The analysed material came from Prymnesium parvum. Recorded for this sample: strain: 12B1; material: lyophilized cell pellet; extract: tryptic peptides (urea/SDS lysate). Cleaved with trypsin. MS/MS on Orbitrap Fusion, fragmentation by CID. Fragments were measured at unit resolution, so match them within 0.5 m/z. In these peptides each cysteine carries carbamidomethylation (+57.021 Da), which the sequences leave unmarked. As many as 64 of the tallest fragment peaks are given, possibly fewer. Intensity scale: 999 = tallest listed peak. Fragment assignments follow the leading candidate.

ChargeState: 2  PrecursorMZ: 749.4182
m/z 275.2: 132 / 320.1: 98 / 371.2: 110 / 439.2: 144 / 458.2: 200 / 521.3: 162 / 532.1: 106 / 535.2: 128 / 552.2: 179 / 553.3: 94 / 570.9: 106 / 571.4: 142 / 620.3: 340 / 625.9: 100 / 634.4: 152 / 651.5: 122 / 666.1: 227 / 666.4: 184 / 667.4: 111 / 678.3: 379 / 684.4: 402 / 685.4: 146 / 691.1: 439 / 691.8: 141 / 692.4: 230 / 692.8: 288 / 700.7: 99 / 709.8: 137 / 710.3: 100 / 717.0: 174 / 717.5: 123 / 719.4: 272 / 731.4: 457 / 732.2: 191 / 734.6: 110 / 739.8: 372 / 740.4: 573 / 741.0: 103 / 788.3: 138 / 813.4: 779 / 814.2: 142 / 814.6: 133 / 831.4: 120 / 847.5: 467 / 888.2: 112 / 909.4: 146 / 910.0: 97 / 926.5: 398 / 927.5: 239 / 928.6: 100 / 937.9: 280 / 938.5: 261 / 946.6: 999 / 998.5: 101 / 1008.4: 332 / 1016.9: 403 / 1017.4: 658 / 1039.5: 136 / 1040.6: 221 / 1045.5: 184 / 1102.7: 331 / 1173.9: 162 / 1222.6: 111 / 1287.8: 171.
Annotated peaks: 620.3 = y6; 719.4 = y7; 847.5 = y8; 946.6 = y9; 1045.5 = y10; 1102.7 = y11; 1287.8 = y13; 692.8 = y14^2; 552.2 = b6; 651.5 = b7; 634.4 = b7-NH3; 740.4 = precursor-H2O^2
Proposed sequence: LPNAGVVQVSSASLR
Assignment confidence: 0.99
Other possibilities: none found
Formula: C64H112N20O21; Calculated mass: 1496.8311 Da; Explained intensity: 28%; Source protein: DNA damage-binding protein 1 (AB1Y20_020120, A0AB34JTS6); Residues: 448-462; Order taken from the database: N3-A4, S10-R15